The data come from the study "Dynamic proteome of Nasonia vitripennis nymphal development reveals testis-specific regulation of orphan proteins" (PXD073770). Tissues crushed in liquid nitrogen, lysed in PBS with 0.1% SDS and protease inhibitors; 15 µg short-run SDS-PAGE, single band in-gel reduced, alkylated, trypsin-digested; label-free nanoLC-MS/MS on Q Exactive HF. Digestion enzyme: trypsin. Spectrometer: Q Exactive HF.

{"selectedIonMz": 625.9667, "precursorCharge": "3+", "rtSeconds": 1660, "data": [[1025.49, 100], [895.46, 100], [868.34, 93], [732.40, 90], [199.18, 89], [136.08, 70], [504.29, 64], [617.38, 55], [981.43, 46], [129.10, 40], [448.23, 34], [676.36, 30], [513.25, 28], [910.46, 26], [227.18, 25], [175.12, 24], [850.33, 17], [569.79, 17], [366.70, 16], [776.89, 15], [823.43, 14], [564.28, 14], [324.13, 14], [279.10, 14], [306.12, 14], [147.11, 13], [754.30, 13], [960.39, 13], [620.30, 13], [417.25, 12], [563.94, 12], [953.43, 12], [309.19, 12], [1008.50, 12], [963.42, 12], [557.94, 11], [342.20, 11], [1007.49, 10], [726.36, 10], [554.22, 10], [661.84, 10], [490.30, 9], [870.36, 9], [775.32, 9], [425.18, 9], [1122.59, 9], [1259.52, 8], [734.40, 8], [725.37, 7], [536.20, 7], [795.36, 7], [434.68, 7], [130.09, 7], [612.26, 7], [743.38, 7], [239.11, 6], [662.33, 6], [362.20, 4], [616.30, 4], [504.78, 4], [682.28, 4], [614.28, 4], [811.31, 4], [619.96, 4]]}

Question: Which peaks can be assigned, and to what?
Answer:
136.08	immonium Y
175.12	y1
239.11	internal HT
279.10	internal YD
306.12	b3-H2O
309.19	y5++
324.13	b3
366.70	y6++
417.25	y3
425.18	b4
434.68	b9++
448.23	y7++
504.29	y4
504.78	y8++
536.20	b5-H2O
554.22	b5
563.94	y15+++
564.28	y15+++ iso1
617.38	y5
619.96	precursor-H2O+++
661.84	y12++
726.36	y13++
732.40	y6
754.30	b7
776.89	y14++
811.31	b8
850.33	b9-H2O
868.34	b9
895.46	y7
953.43	a10
963.42	b10-H2O
981.43	b10
1122.59	y10
1259.52	b12

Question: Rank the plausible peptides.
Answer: GEHTEAEGGIYDISNKR, 99%
Probably mixed in: LIDSFGEKTNK (2+, m/z 626.33): y1 147.11, b2 227.18, b3 342.20, y3 362.20, y4 490.30, y6 676.36, y7 823.43, y8 910.46, y9 1025.49